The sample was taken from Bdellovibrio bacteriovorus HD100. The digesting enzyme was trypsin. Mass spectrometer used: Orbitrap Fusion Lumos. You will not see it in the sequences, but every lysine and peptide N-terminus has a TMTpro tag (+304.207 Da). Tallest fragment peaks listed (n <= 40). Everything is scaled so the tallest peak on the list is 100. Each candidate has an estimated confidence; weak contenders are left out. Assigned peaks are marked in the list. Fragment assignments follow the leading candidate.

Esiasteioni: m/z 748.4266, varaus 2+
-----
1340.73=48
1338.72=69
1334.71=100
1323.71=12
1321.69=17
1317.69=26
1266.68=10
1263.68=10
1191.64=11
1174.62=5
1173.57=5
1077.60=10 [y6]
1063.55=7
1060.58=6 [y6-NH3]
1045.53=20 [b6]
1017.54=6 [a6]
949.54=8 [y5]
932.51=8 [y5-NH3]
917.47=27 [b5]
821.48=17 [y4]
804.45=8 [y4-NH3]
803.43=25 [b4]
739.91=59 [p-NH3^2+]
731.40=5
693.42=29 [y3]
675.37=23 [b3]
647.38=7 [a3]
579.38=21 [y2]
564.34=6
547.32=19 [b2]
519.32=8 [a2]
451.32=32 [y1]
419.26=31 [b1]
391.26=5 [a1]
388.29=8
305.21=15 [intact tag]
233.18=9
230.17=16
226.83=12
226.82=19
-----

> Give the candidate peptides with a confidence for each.
NQQQNQK
Posterior probability: 0.99

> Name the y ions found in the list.
y1, y2, y3, y4, y5 and y6.